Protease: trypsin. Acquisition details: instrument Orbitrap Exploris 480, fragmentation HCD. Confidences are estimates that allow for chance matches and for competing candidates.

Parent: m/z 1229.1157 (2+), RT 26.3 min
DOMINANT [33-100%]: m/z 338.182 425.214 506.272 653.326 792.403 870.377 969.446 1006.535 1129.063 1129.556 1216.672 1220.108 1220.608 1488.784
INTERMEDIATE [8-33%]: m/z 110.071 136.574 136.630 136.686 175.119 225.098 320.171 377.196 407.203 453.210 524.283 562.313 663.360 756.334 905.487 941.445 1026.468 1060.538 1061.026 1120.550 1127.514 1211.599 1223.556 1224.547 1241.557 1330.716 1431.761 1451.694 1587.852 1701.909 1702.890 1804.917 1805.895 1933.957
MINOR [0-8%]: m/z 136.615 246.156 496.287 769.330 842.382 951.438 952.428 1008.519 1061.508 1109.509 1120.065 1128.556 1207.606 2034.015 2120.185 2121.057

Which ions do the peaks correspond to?
175.119 [y_1], 246.156 [y_2], 377.196 [y_3], 562.313 [y_5], 663.360 [y_6], 792.403 [y_7], 905.487 [y_8], 1006.535 [y_9], 1216.672 [y_11], 1330.716 [y_12], 1431.761 [y_13], 1488.784 [y_14], 1587.852 [y_15], 1701.909 [y_16], 1804.917 [y_17], 1933.957 [y_18], 1129.063 [y_21^2+], 338.182 [b_3], 425.214 [b_4], 524.283 [b_5], 653.326 [b_6], 756.334 [b_7], 870.377 [b_8], 969.446 [b_9], 1026.468 [b_10], 1127.514 [b_11], 1241.557 [b_12], 1451.694 [b_14], 1120.550 [y_21-17^2+], 320.171 [b_3-18], 407.203 [b_4-18], 506.272 [b_5-18], 951.438 [b_9-18], 952.428 [b_9-17], 1109.509 [b_11-18], 1223.556 [b_12-18], 496.287 [a_5], 842.382 [a_8], 941.445 [a_9], 1220.108 [parent-18^2+], 1220.608 [parent-17^2+], 225.098 [int HS], 453.210 [int HSVE], 110.071 [Imm-H], 1129.556 [y_21^2+ iso1]

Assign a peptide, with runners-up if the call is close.
SIHSVECNVGTNPITIETGKMAR (confidence 99%)

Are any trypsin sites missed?
The chain stayed uncut after K20, which makes 1.

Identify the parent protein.
Polyribonucleotide nucleotidyltransferase (pnp, B2UNA9), residues 2 to 24.

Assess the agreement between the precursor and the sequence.
Calculated m/z: 1229.1149; error: +0.7 ppm.

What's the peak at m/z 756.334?
The ion b_7 gives the peak at m/z 756.334; it corresponds to the first 7 residues (SIHSVEC), charge 1+.